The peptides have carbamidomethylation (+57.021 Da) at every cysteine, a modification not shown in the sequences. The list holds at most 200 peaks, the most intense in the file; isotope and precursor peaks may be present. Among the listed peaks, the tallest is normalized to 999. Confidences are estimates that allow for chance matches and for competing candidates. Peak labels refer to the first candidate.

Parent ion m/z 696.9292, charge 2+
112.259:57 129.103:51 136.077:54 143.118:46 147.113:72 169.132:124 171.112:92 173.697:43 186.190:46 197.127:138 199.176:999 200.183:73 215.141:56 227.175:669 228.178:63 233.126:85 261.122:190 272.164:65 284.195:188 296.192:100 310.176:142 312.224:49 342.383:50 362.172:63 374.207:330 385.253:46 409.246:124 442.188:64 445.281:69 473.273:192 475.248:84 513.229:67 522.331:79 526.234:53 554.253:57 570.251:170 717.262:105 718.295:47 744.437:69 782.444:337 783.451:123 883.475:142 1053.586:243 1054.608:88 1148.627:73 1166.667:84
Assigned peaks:
* 147.113 = y1 +K
* 310.176 = y2 +Y
* 409.246 = y3 +V
* 522.331 = y4 +L
* 782.444 = y6 +PY
* 883.475 = y7 +T
* 1053.586 = y9 +GL
* 1166.667 = y10 +I
* 227.175 = b2 +IL
* 129.103 = y1-H2O
* 284.195 = internal LIG
* 362.172 = internal TPY
* 374.207 = internal PYL
* 473.273 = internal PYLV
* 136.077 = imm. Y
* 228.178 = b2 iso1
* 783.451 = y6 iso1
Plausible peptides:
1. ILIGLTPYLVYK [0.99]
Formula: C70H113N13O16 | Monoisotopic mass: 1391.8428 Da | Backbone bonds with an ion: 8 of 11 | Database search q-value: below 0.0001 | Neutral mass: 1391.844 Da

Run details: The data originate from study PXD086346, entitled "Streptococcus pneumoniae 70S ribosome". The specimen is from Streptococcus pneumoniae TIGR4. The proteins had been digested by trypsin. Note that the instrument was Q Exactive HF.